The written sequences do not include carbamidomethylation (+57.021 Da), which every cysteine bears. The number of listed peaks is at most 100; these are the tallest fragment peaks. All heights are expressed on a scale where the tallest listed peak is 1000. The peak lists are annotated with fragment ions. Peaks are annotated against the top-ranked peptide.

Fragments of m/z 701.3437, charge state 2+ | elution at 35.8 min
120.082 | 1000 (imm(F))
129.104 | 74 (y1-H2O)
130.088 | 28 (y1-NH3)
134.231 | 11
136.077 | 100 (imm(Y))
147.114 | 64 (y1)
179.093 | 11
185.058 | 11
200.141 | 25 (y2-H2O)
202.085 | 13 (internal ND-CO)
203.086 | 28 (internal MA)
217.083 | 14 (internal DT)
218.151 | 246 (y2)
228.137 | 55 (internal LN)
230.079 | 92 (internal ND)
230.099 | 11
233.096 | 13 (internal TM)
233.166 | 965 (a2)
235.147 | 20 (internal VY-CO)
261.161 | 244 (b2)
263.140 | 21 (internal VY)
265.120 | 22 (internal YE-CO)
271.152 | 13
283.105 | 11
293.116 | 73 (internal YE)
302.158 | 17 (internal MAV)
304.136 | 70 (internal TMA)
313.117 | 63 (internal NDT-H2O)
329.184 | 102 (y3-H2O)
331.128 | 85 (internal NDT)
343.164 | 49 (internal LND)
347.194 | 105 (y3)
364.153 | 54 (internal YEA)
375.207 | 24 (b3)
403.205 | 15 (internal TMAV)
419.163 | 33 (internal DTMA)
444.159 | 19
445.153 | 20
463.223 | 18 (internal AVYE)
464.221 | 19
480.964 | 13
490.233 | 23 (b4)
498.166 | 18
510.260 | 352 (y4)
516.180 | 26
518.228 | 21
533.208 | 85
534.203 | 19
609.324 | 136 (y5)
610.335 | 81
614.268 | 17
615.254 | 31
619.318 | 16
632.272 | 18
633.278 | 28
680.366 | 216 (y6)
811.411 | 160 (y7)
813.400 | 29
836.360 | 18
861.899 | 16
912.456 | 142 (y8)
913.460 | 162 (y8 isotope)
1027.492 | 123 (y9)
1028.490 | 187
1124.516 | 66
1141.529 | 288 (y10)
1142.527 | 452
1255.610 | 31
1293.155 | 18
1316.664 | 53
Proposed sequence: FLNDTMAVYEAK (99%)
Modifications: none
Elemental formula: C63H96N14O20S
Monoisotopic mass: 1400.6646 Da
Precursor mass error: +5.9 ppm
Matched intensity: 80%
Backbone bonds with an ion: 10 of 11
From protein: Kallistatin (SERPINA4, P29622)
Organism: Homo sapiens
Residues whose order the peaks leave open: F1-L2

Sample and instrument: Species sampled: Homo sapiens. Proteins were digested with trypsin. The method of fragmentation was HCD.